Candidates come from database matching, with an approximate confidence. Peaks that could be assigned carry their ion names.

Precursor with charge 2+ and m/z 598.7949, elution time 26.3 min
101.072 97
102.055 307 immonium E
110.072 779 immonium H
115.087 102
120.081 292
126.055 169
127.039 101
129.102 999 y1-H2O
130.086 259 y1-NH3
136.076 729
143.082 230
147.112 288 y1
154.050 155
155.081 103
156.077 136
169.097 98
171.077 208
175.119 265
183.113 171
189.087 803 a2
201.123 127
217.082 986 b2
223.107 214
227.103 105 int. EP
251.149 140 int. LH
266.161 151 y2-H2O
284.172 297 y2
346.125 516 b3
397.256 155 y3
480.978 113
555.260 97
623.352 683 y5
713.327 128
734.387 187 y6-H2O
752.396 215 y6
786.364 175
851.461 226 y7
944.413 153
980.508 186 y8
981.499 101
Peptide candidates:
* SEEVEPELHK, very strong
Modified residues: none
Elemental formula: C51H81N13O20
Monoisotopic mass: 1195.5721 Da
Precursor error: +2.6 ppm
Matched intensity: 65%
Backbone bonds with an ion: 7 of 9
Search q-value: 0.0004
Source protein: Ribosome assembly factor mrt4 (RpLP0-like, Q7K1Q7)
Residues: 83-92
Species: Drosophila melanogaster
Measured neutral mass: 1195.575 Da

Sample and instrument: Species of origin: Drosophila melanogaster. The sample was digested using trypsin. Measured on Q Exactive (HCD).